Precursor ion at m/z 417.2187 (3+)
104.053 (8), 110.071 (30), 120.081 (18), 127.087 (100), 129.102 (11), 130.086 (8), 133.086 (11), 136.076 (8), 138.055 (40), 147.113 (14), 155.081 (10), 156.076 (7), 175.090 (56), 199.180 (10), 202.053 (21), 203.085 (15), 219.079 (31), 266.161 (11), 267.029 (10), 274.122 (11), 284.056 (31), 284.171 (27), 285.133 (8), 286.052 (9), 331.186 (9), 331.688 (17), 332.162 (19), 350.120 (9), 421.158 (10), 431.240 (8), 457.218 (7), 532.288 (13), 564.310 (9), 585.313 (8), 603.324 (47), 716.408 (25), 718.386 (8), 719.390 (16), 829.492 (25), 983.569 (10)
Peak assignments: 147.11 is y1, 284.17 is y2, 431.24 is y3, 532.29 is y4, 603.32 is y5, 716.41 is y6, 829.49 is y7, 203.09 is b2, 274.12 is b3, 421.16 is b4, 129.10 is y1-H2O, 130.09 is y1-NH3, 266.16 is y2-H2O, 585.31 is y5-H2O, 983.57 is y9-CH4SO, 175.09 is a2, 219.08 is AM[+15.9949] internal, 285.13 is FH internal, 332.16 is AM[+15.9949]L internal, 350.12 is MAM[+15.9949] internal, 457.22 is ATFH internal, 104.05 is immonium M, 110.07 is immonium H, 120.08 is immonium F
First choice: AMAM[+15.9949]LIATFHK (0.70); AM[+15.9949]AMLIATFHK (0.30)
Measured neutral mass: 1248.634 Da

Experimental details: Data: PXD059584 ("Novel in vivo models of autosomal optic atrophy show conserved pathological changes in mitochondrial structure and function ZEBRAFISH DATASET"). The origin of the sample is Danio rerio. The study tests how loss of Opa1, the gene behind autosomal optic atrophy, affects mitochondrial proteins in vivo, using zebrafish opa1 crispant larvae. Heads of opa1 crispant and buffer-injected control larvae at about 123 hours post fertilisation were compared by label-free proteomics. Experimental condition: material: larval heads. Digested with trypsin. Mass spectrometer: Q Exactive. Processing: isotope clusters collapsed and converted to charge 1; other peaks left as measured.